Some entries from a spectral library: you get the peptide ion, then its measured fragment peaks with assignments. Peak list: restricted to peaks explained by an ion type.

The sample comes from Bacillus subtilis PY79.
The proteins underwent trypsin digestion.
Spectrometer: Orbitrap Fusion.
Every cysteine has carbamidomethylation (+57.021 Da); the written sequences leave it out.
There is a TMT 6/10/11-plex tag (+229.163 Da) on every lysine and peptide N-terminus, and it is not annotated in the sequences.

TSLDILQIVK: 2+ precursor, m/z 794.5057
* 230.1709 → 1.00 intact tag
* 303.2239 → 0.07 a1
* 331.2190 → 0.14 b1
* 376.2769 → 0.59 y1
* 418.2512 → 0.11 b2
* 475.3457 → 0.21 y2
* 588.4303 → 0.12 y3
* 646.3630 → 0.75 b4
* 716.4883 → 0.08 y4
* 759.4472 → 0.32 b5
* 829.5750 → 0.08 y5
* 872.5308 → 0.21 b6
* 942.6588 → 0.06 y6
* 1000.5887 → 0.26 b7
ID confidence: almost certain, 99%

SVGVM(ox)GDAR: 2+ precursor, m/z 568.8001
* 158.0928 → 0.05 y1-NH3
* 175.1194 → 0.13 y1
* 229.1300 → 0.08 y2-NH3
* 230.1708 → 0.20 intact tag
* 246.1567 → 1.00 y2
* 289.2082 → 0.05 a1
* 317.2032 → 0.12 b1
* 388.2769 → 0.13 a2
* 416.2719 → 0.11 b2
* 473.2935 → 0.17 b3
* 544.3672 → 0.39 a4
* 572.3622 → 0.23 b4
* 655.3994 → 0.06 b5-CH4SO
* 657.3337 → 0.05 y7-CH4SO
* 756.4006 → 0.08 y8-CH4SO
* 827.4481 → 0.75 b7-CH4SO
* 891.4456 → 0.07 b7
* 1136.5958 → 0.20 p
ID confidence: almost certain, 99%

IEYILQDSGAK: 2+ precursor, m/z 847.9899
* 136.0760 → 0.07 imm(Y)
* 230.1708 → 1.00 intact tag
* 293.1142 → 0.04 internal EY
* 315.2602 → 0.28 a1
* 343.2553 → 0.27 b1
* 376.2769 → 0.26 y1
* 444.3032 → 0.12 a2
* 447.3141 → 0.08 y2
* 472.2982 → 0.75 b2
* 504.3354 → 0.12 y3
* 591.3681 → 0.41 y4
* 607.3667 → 0.19 a3
* 635.3620 → 0.67 b3
* 706.3951 → 0.18 y5
* 720.4521 → 0.13 a4
* 748.4461 → 0.38 b4
* 816.4438 → 0.04 y6-H2O
* 817.4275 → 0.09 y6-NH3
* 834.4541 → 0.18 y6
* 861.5300 → 0.16 b5
* 947.5379 → 0.24 y7
* 989.5879 → 0.07 b6
* 1060.6219 → 0.07 y8
* 1104.6130 → 0.18 b7
* 1223.6846 → 0.09 y9
* 1352.7280 → 0.07 y10
* 1694.9736 → 0.36 p
ID confidence: almost certain, 99%

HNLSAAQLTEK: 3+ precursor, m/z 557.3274
* 110.0715 → 0.47 imm(H)
* 230.1707 → 0.76 intact tag
* 376.2767 → 1.00 y1
* 481.2744 → 0.18 b2
* 505.3196 → 0.16 y2
* 606.3679 → 0.31 y3
* 663.3857 → 0.35 b4-H2O
* 681.3893 → 0.25 b4
* 752.4266 → 0.26 b5
* 823.4640 → 0.15 b6
ID confidence: almost certain, 99%

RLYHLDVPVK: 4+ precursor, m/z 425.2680
* 110.0714 → 0.05 imm(H)
* 230.1705 → 0.08 intact tag
* 376.2766 → 0.30 y1
* 475.3455 → 0.15 y2
* 482.3302 → 0.02 b2-NH3
* 572.3988 → 0.11 y3
* 634.4250 → 0.02 a3
* 645.3941 → 0.05 b3-NH3
* 662.4209 → 0.04 b3
* 771.4841 → 0.28 a4
* 782.4567 → 0.04 b4-NH3
* 799.4805 → 0.27 b4
* 884.5682 → 0.04 a5
* 912.5649 → 0.07 b5
* 1010.5654 → 0.09 b6-NH3
* 1027.5909 → 1.00 b6
* 1098.6638 → 0.04 a7
* 1126.6598 → 0.03 b7
ID confidence: almost certain, 99%